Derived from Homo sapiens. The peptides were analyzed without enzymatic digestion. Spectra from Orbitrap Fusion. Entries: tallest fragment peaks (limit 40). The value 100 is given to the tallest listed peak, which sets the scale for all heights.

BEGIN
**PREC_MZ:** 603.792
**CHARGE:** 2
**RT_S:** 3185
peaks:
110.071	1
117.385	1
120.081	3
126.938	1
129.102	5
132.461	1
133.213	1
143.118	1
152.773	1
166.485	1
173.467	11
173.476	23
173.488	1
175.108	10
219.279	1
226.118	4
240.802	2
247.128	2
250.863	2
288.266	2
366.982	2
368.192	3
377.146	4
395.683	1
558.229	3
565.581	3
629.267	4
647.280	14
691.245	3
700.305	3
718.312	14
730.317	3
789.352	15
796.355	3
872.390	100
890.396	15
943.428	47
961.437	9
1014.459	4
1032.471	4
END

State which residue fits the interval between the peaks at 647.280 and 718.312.
Here the gap is 71.032, a match for alanine (A) with its residue mass of 71.037.

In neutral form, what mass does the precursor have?
Taking the proton mass 1.00728 off the m/z and then multiplying by 2 gives 1205.569 Da.

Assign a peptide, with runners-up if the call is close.
FGGDGAAAAATAAVG
Certainty: near certain

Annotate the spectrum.
120.081 -> Imm-F; 175.108 -> y2; 377.146 -> b4; 558.229 -> b7-H2O; 629.267 -> b8-H2O; 647.280 -> b8; 700.305 -> b9-H2O; 718.312 -> b9; 789.352 -> b10; 872.390 -> b11-H2O; 890.396 -> b11; 943.428 -> b12-H2O; 961.437 -> b12; 1014.459 -> b13-H2O; 1032.471 -> b13

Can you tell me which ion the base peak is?
Identity of m/z 872.390: b11-H2O - the first 11 residues (FGGDGAAAAAT), charge 1+ after loss of water.

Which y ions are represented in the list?
y2.

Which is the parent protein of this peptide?
Heterogeneous nuclear ribonucleoprotein D0 (HNRNPD, Q14103), residues 6 to 20.

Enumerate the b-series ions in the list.
b4, b8, b9, b10, b11, b12 and b13.